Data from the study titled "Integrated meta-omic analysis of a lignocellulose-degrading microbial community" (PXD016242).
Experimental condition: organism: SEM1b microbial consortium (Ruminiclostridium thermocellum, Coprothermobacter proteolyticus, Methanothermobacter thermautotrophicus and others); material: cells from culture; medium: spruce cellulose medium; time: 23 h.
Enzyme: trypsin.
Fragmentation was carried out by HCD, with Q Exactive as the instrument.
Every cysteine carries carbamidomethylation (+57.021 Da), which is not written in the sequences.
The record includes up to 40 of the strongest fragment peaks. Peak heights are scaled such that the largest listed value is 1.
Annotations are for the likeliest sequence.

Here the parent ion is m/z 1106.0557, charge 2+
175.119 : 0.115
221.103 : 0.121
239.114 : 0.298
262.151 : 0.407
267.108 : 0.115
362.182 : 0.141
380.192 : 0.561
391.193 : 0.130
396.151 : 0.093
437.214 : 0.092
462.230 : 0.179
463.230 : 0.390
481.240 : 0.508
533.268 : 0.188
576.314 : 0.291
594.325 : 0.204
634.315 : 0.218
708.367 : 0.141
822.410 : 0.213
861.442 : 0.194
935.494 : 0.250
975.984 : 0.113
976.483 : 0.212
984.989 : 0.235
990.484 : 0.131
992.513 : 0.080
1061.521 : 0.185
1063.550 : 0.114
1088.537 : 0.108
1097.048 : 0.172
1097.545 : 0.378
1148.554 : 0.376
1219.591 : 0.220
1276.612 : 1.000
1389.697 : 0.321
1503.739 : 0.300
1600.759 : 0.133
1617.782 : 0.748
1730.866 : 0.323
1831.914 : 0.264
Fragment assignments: 175.119 y1 +R; 262.151 y2 +S; 391.193 y3 +E; 462.230 y4 +A; 533.268 y5 +A; 634.315 y6 +T; 861.442 y8 +NL; 990.484 y9 +E; 1061.521 y10 +A; 1148.554 y11 +S; 1219.591 y12 +A; 1276.612 y13 +G; 1389.697 y14 +L; 1503.739 y15 +N; 1617.782 y16 +N; 1730.866 y17 +I; 1831.914 y18 +T; 984.989 y19 2+ +H; 380.192 b3 +LEH; 481.240 b4 +T; 594.325 b5 +I; 708.367 b6 +N; 822.410 b7 +N; 935.494 b8 +L; 992.513 b9 +G; 1063.550 b10 +A; 1600.759 y16-NH3; 975.984 y19-H2O 2+; 976.483 y19-NH3 2+; 362.182 b3-H2O; 463.230 b4-H2O; 576.314 b5-H2O; 1097.048 precursor-H2O 2+; 1097.545 precursor-NH3 2+; 221.103 int. HT-H2O; 239.114 int. HT; 267.108 int. EH
Ranked matches: {"LEHTINNLGASAENLTAAESR": "99%"}
Calculated mass: 2210.0927 Da; Precursor mass error: +1.9 ppm; Explained intensity: 97%; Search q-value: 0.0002; Source protein: Flagellin (fla, L7VMT1); Taxon: Thermoclostridium stercorarium; Measured neutral mass: 2210.097 Da